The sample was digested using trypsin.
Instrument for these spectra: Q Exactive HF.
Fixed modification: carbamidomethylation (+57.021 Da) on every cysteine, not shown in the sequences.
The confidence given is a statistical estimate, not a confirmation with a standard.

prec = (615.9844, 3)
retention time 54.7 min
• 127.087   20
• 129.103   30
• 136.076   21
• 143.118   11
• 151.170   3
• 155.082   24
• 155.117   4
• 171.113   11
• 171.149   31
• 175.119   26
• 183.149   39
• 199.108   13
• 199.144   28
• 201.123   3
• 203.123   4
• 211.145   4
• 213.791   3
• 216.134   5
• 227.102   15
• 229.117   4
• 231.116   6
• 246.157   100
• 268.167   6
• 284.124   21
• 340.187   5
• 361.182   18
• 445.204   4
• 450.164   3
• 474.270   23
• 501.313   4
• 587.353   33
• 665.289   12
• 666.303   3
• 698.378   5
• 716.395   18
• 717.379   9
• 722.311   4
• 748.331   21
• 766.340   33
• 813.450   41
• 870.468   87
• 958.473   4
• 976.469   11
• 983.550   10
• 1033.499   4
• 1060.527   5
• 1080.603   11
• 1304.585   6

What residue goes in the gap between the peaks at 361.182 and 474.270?
Spacing 113.088 -> leucine or isoleucine (L/I), residue mass 113.084.

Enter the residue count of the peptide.
Peptide length = 18 residues.

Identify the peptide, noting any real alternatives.
* SKGGDGYTPIGPELIDAR (99%)

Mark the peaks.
[(127.09, "int GP-CO"), (136.08, "immonium Y"), (143.12, "int IG-CO"), (155.08, "int GP"), (171.11, "int IG"), (175.12, "y1+"), (183.15, "int PI-CO"), (199.11, "b2-NH3+"), (201.12, "int ID-CO"), (211.15, "int PI"), (216.13, "b2+"), (227.10, "int PE"), (229.12, "int ID"), (246.16, "y2+"), (268.17, "int PIG"), (284.12, "int GPE"), (340.19, "int PEL"), (361.18, "y3+"), (445.20, "b5+"), (474.27, "y4+"), (587.35, "y5+"), (665.29, "b7+"), (698.38, "y6-H2O+"), (716.40, "y6+"), (748.33, "b8-H2O+"), (766.34, "b8+"), (813.45, "y7+"), (870.47, "y8+"), (958.47, "b10-H2O+"), (976.47, "b10+"), (983.55, "y9+"), (1033.50, "b11+"), (1080.60, "y10+")]